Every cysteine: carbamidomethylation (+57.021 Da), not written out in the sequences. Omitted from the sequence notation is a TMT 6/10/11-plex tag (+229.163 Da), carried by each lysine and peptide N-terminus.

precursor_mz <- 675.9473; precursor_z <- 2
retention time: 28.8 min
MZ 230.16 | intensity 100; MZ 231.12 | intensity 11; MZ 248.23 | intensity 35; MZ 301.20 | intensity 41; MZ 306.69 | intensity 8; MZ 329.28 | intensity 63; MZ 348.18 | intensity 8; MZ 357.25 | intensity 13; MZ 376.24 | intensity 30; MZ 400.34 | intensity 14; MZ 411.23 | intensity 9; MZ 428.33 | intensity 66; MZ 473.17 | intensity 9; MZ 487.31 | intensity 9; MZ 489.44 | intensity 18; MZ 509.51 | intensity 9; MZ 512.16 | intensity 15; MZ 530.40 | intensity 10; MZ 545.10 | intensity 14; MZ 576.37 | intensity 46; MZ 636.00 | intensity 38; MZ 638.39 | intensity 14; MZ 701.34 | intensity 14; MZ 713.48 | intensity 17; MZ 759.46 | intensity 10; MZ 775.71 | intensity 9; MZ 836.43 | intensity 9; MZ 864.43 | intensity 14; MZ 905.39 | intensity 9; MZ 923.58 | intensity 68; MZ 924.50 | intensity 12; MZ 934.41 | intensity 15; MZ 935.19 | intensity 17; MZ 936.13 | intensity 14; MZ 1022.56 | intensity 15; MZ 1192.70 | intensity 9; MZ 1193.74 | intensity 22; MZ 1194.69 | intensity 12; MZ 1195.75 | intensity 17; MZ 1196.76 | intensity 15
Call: VVPLHSLK
Confidence in the match: firm
Mods: only the fixed ones
Calculated mass: 1349.8801 Da
Cleavages seen: 6 of 7
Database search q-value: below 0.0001
Organism: Mus musculus
Stretches of unproven order: P3-L4
Fragment assignments: 923.58 (y6), 428.33 (b2), 329.28 (b1), 576.37 (y3), 301.20 (a1), 376.24 (y1), 489.44 (y2), 713.48 (y4), 1022.56 (y7), 638.39 (b4), 400.34 (a2), 357.25 (y4^2), 924.50 (y6 iso1), 411.23 (b2-17)

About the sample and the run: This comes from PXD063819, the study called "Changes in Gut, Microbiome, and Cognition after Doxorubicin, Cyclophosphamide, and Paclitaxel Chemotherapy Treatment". The sample was prepared from Mus musculus. Protein digestion was performed with trypsin. Note that the instrument was Orbitrap Eclipse. Fragments were measured at unit resolution, so match them within 0.5 m/z.